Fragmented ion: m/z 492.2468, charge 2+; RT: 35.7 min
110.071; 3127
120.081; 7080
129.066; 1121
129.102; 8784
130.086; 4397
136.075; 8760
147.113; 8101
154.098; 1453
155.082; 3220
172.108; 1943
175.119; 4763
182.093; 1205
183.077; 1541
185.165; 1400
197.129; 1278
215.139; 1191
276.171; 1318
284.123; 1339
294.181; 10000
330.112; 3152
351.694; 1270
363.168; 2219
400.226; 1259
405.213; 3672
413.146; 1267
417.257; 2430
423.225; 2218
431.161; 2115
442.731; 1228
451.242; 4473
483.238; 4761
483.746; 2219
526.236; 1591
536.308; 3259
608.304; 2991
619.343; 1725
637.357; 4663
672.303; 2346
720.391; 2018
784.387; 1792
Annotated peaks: 120.081 -> imm F, 129.102 -> y1-H2O, 130.086 -> y1-NH3, 147.113 -> y1, 172.108 -> a2, 182.093 -> b2-H2O, 183.077 -> b2-NH3, 197.129 -> TL-H2O internal, 215.139 -> TL internal, 276.171 -> y2-H2O, 294.181 -> y2, 330.112 -> b3-NH3, 405.213 -> y3-H2O, 423.225 -> y3, 431.161 -> b4-NH3, 483.238 -> precursor-H2O++, 536.308 -> y4, 619.343 -> y5-H2O, 637.357 -> y5, 672.303 -> b6-H2O, 720.391 -> y6-CH4SO, 784.387 -> y6
Candidate peptides:
  QAM[+15.9949]TLEFK, 0.99
Chemical formula: C43H70N10O14S
Monoisotopic mass: 982.4794 Da
Mass error: -0.3 ppm
Share of listed intensity explained: 63%
Bonds covered: 6 of 7
Source protein: Serine hydroxymethyltransferase, cytosolic (SHMT1, P34896)
Species: Homo sapiens
Precursor neutral mass: 982.479 Da
Order not shown by the fragments: Q1-A2

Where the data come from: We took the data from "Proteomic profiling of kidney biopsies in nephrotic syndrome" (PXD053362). The specimen is from Homo sapiens. Kidney biopsies from children and adults with idiopathic nephrotic syndrome, classified as minimal change disease or focal segmental glomerulosclerosis across three age groups, were laser-microdissected into glomeruli and tubulointerstitium and analysed by label-free proteomics. The aim was to find proteomic patterns related to histological pattern and age. The protease used was trypsin. Spectra from Orbitrap Exploris 480, fragmentation method HCD.